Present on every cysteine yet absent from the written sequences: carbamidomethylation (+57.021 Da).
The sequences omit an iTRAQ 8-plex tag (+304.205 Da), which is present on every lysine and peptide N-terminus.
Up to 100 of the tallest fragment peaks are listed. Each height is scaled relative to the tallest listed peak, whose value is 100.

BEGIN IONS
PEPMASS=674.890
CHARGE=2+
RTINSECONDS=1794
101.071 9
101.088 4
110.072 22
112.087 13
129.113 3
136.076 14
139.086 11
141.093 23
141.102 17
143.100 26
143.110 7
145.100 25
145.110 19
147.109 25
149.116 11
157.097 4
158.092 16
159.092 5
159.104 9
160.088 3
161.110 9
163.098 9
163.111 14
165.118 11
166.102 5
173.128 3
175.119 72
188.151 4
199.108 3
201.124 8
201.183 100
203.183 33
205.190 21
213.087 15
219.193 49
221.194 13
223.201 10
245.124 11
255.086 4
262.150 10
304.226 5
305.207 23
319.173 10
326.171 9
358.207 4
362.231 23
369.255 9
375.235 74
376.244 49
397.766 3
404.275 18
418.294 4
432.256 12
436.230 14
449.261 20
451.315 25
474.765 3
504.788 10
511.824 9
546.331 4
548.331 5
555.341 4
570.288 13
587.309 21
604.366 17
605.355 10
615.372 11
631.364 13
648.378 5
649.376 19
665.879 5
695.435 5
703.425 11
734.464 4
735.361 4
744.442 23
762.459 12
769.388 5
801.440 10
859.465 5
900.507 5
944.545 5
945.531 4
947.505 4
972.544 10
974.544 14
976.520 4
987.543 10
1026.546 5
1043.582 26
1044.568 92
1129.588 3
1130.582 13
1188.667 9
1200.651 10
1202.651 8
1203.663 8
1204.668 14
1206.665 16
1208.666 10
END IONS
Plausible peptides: {"GSVTIPDISR": "99%"}
Modified residues: only the fixed ones
Chemical formula: C51[13C]7H101N16[15N]O19
Calculated monoisotopic mass: 1347.7665 Da
Share of listed intensity explained: 28%
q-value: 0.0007
Source protein: K Homology domain-containing protein (PCOR1329_LOCUS66538, A0ABN9WEC0)
Residues: 133-142
Order not fixed by the main ion series: P6-D7
Identified fragments:
  112.087 imm. R-NH3
  129.113 imm. R
  158.092 y1-NH3
  175.119 y1
  245.124 y2-NH3
  262.150 y2
  326.171 int. IPD
  358.207 y3-NH3
  362.231 b1
  375.235 y3
  449.261 b2
  548.331 b3
  570.288 y5-NH3
  587.309 y5
  631.364 b4-H2O
  649.376 b4
  665.879 precursor-H2O 2+
  734.464 a5
  744.442 b5-H2O
  762.459 b5
  801.440 y7
  900.507 y8
  974.544 b7
  987.543 y9

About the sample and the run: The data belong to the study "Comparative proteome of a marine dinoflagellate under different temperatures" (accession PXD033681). Species: Prorocentrum donghaiense. Sample details: material: cells; medium: K medium in filtered seawater (30 psu); itraq mix: 19, 22, 25 and 28 °C, two biological replicates each. The digest was prepared with trypsin. The peptide ions were fragmented by HCD; the mass spectrometer was Q Exactive.